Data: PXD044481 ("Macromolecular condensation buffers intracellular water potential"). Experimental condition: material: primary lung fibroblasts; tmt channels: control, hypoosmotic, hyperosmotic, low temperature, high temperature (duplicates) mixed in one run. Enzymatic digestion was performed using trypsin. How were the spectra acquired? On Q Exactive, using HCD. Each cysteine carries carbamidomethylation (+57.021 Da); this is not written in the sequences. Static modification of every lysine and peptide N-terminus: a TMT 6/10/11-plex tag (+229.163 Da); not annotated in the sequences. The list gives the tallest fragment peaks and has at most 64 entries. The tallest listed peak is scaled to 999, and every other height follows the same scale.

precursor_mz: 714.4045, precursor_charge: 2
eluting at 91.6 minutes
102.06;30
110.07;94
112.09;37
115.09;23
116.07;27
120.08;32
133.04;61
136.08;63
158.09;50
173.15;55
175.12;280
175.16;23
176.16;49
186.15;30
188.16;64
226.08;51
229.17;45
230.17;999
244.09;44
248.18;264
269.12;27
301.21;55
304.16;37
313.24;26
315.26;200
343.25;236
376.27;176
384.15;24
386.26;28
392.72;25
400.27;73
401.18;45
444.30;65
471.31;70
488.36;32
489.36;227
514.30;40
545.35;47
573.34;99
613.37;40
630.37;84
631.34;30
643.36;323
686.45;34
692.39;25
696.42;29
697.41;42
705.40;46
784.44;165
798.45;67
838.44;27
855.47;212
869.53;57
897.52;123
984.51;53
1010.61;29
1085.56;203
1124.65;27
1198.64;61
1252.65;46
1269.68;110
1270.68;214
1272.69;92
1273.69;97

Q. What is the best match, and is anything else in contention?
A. ITEGPGLLNER - very strong

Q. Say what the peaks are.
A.
  230.17 cleaved tag
  175.12 y(1)
  343.25 b(1)
  855.47 y(8)
  1085.56 y(10)
  315.26 a(1)
  784.44 b(6)
  897.52 b(7)
  573.34 b(3)
  630.37 b(4)
  798.45 y(7)
  444.30 b(2)
  869.53 a(7)
  984.51 y(9)
  158.09 y(1)-NH3
  545.35 a(3)
  705.40 precursor-H2O 2+
  401.18 y(3)-NH3
  112.09 immonium R-NH3
  304.16 y(2)
  102.06 immonium E
  1010.61 b(8)
  838.44 y(8)-NH3
  1124.65 b(9)

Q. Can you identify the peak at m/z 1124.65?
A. m/z 1124.65 is b(9): the first 9 residues (ITEGPGLLN), charge 1+.

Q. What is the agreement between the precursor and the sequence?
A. Referenced to the computed m/z of 714.4064, the error is -2.7 ppm.

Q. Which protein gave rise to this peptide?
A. Inactive serine protease PAMR1 (Pamr1, Q8BU25), residues 293 to 303.